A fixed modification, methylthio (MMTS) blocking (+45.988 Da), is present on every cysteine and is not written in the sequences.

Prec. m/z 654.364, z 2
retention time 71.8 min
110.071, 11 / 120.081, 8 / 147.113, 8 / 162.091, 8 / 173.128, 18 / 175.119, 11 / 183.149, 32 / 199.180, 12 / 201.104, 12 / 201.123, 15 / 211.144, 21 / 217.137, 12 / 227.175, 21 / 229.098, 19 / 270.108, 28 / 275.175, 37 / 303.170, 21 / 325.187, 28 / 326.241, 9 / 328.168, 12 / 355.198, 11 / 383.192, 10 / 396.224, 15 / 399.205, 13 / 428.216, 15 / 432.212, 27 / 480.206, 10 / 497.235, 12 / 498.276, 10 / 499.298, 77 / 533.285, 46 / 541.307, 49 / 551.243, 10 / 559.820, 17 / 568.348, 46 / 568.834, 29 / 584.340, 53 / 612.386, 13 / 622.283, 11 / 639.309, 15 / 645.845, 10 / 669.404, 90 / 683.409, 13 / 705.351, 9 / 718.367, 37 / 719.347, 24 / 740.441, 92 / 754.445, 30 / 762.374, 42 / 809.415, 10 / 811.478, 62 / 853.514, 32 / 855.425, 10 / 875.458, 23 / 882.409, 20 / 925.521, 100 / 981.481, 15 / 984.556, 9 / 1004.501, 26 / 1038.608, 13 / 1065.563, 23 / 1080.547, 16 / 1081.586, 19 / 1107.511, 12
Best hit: GDPLNAAGLPLNR
Certainty: good, 90%
Other contenders: nothing close
Molecular formula: C56H94N18O18; Calculated monoisotopic mass: 1306.6993 Da; Share of listed intensity explained: 41%; Bonds covered: 8 of 12; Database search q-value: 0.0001; Observed mass: 1306.713 Da; Order not fixed by the main ion series: G1-P3, P10-N12
Matched peaks: y1 at 175.12 | b3 at 270.11 | internal PLN at 325.19 | a4 at 355.20 | b4 at 383.19 | internal PLNA at 396.22 | b5-NH3 at 480.21 | b5 at 497.24 | y4 at 499.30 | b6-NH3 at 551.24 | y11-NH3(2+) at 559.82 | y5 at 612.39 | b7-NH3 at 622.28 | b7 at 639.31 | precursor-NH3(2+) at 645.85 | y6 at 669.40 | y7 at 740.44 | b9 at 809.42 | y8 at 811.48 | y9 at 925.52 | y10 at 1038.61

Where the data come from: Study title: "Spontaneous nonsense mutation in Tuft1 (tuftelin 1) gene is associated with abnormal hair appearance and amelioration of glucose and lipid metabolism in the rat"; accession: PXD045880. The biological source of the sample is Rattus norvegicus. Recorded for this sample: strain: BXH6 recombinant inbred; material: liver; genotype: Tuft1 nonsense mutant. Proteolysis: trypsin. These are HCD spectra acquired on Orbitrap Exploris 480.